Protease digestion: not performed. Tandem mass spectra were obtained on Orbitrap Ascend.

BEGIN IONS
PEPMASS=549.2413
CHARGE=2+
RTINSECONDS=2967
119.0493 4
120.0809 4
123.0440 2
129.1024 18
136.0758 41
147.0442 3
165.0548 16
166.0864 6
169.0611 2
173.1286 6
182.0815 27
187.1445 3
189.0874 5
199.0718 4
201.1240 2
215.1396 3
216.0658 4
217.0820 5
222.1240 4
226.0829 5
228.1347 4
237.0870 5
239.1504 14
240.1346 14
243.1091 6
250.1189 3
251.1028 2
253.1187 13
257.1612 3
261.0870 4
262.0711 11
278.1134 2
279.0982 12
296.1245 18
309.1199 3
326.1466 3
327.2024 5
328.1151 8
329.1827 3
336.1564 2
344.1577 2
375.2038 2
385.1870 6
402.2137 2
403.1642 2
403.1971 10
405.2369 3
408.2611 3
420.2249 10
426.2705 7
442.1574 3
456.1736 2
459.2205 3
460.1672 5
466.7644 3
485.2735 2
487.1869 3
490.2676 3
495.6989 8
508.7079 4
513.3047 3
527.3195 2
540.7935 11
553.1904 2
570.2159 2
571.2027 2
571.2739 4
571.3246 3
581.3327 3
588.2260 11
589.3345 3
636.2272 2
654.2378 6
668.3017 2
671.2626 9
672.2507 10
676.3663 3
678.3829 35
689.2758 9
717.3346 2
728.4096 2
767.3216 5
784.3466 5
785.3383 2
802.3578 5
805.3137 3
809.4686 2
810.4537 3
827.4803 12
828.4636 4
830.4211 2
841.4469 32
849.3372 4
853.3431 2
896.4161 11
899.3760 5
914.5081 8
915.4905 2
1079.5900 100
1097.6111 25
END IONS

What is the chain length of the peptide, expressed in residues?
The peptide has 9 residues.

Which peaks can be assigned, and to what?
182.0815,y1 +Y
296.1245,y2 +N
217.0820,b2 +DT
460.1672,b4 +EN
588.2260,b5 +Q
689.2758,b6 +T
802.3578,b7 +L
278.1134,y2-H2O
279.0982,y2-NH3
199.0718,b2-H2O
328.1151,b3-H2O
442.1574,b4-H2O
570.2159,b5-H2O
571.2027,b5-NH3
671.2626,b6-H2O
672.2507,b6-NH3
784.3466,b7-H2O
785.3383,b7-NH3
899.3760,b8-NH3
189.0874,a2
326.1466,int. NQT-H2O
329.1827,int. TLN
344.1577,int. NQT
136.0758,Imm-Y

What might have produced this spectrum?
DTENQTLNY [very high]
Probably co-isolated: QKYPTKVSF [z=2] - y1 166.0864, y2 253.1187, b2 257.1612, b3 420.2249, y5 581.3327, y6 678.3829, y7 841.4469